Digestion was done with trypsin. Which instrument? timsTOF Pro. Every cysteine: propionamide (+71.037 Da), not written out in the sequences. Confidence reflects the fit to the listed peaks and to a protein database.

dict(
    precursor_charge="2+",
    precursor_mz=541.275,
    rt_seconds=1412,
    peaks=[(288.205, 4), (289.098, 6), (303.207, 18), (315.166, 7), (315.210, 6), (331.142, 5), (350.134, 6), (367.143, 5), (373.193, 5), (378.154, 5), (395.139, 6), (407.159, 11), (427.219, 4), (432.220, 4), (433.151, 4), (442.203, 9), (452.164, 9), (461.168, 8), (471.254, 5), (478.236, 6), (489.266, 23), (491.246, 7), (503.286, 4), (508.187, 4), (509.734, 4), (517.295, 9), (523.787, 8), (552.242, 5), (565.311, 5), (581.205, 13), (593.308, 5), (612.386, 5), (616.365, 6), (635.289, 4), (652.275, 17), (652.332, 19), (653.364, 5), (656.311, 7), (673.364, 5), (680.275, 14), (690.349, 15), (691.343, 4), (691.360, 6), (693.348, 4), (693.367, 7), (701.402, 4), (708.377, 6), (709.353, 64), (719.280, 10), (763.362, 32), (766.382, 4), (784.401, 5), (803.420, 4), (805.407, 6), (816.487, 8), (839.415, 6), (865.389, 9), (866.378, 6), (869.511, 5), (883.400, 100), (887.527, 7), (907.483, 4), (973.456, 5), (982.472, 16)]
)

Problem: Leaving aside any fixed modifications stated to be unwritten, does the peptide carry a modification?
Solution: No reportable modification.

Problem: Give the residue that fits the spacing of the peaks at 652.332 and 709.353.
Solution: It works out to 57.021, which fits glycine (G) (residue mass 57.021).

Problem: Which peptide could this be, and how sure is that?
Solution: VVCGYGEVGK [confident, 99%]

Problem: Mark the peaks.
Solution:
mz,ion
303.207,y3
331.142,int. VCG
350.134,int. YGE
373.193,b3
395.139,int. CGY
407.159,int. GYGE
442.203,y8^2+
452.164,int. CGYG
471.254,y5-H2O
489.266,y5
652.332,y6
691.343,y7-H2O
709.353,y7
865.389,y8-H2O
866.378,y8-NH3
883.400,y8
982.472,y9

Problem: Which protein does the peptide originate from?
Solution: S-adenosylhomocysteine hydrolase-like protein 1 (AHCYL1, O43865), residues 315 to 324; it is shared, with other genes numbering 1.

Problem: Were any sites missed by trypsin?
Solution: None present.

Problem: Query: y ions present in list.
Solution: y3, y5, y6, y7, y8 and y9.